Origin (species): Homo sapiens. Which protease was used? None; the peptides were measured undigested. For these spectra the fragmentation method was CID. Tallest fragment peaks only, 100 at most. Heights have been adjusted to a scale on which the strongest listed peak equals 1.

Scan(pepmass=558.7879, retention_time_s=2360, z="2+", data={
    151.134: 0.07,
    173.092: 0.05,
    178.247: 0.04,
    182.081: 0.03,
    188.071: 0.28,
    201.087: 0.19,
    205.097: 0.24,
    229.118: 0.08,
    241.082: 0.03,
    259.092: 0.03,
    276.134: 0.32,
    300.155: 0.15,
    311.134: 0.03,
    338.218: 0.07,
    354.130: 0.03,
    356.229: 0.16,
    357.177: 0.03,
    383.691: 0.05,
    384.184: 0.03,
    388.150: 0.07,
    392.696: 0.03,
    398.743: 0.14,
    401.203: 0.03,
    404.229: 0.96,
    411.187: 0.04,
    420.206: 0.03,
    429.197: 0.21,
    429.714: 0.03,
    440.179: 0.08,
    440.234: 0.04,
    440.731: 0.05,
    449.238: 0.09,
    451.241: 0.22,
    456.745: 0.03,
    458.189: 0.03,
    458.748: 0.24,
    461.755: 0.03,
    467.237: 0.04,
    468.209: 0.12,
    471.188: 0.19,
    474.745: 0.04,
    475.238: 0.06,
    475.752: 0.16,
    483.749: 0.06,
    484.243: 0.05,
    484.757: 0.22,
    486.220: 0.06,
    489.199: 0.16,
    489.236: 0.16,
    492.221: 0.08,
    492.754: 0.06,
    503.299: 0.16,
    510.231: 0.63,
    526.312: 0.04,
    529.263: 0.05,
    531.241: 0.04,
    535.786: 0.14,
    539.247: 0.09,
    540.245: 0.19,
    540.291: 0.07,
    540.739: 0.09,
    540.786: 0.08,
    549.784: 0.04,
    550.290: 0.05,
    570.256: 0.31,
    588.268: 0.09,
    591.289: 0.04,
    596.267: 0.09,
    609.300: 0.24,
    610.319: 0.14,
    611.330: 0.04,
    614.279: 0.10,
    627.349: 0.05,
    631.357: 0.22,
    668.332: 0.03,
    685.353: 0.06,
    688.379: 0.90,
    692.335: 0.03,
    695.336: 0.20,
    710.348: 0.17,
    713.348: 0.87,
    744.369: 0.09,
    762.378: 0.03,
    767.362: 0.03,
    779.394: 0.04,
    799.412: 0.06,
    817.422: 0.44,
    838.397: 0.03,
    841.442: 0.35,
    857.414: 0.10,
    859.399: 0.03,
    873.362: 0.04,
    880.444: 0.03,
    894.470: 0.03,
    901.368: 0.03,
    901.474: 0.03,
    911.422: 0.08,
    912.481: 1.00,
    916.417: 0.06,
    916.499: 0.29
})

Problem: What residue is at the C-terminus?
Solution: W = tryptophan.

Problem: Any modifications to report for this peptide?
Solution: The answer is no.

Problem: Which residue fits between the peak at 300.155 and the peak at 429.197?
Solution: Spacing 129.042 -> glutamate (E), residue mass 129.043.

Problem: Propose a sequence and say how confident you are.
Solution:
1. AEVEGAGVKAW [firm, 99%]

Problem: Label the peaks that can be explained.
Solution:
173.092,a2
201.087,b2
205.097,y1
229.118,EV internal
276.134,y2
300.155,b3
356.229,AGVK internal
357.177,VEGA internal
401.203,a4
404.229,y3
411.187,b4-H2O
429.197,b4
456.745,b10++
458.748,y9++
468.209,b5-H2O
486.220,b5
503.299,y4
539.247,b6-H2O
549.784,precursor-H2O++
550.290,precursor-H2O++ M+1
596.267,b7-H2O
614.279,b7
631.357,y6
685.353,a8
688.379,y7
695.336,b8-H2O
713.348,b8
799.412,y8-H2O
817.422,y8
841.442,b9
894.470,b10-H2O
912.481,b10
Likely co-fragmented peptide: EEFTVRDGY (2+), giving y1 182.081, b2 259.092, y3 354.130, y4 510.231, y5 609.300, y6 710.348, b6 762.378, y7 857.414